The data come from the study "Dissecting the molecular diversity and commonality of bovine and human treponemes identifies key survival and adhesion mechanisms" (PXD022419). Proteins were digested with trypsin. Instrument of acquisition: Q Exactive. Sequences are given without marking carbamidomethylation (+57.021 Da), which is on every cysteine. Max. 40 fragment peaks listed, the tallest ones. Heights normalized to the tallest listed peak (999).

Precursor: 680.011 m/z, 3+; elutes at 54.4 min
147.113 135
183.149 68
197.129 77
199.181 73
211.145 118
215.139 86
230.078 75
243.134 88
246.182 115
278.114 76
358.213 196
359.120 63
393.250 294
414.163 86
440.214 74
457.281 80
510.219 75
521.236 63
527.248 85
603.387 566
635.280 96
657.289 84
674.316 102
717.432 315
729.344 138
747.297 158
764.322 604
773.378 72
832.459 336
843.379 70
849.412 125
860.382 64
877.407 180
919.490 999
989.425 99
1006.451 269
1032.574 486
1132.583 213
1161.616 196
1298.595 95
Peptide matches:
#1 YNKDNELELSDNPLFVK - 0.99
Modifications: none; Elemental formula: C91H140N22O31; Calculated mass: 2037.0055 Da; Explained intensity: 86%; Bonds covered: 13 of 16; Source protein: Diguanylate cyclase (GGDEF) domain protein (FUT82_10850, A0A0B7GT23); Residues: 102-118; Precursor neutral mass: 2037.011 Da
Fragment annotation:
147.113  y1
183.149  PL-CO internal
197.129  y3++
211.145  PL internal
215.139  EL-CO internal
230.078  DN internal
243.134  EL internal
246.182  y2
278.114  b2
358.213  PLF internal
359.120  DNE internal
393.250  y3
414.163  SDNP internal
440.214  DNPL internal
457.281  PLFV internal
521.236  b4
603.387  y5
635.280  b5
717.432  y6
747.297  b6-NH3
764.322  b6
832.459  y7
849.412  a7
860.382  b7-NH3
877.407  b7
919.490  y8
989.425  b8-NH3
1006.451  b8
1032.574  y9
1161.616  y10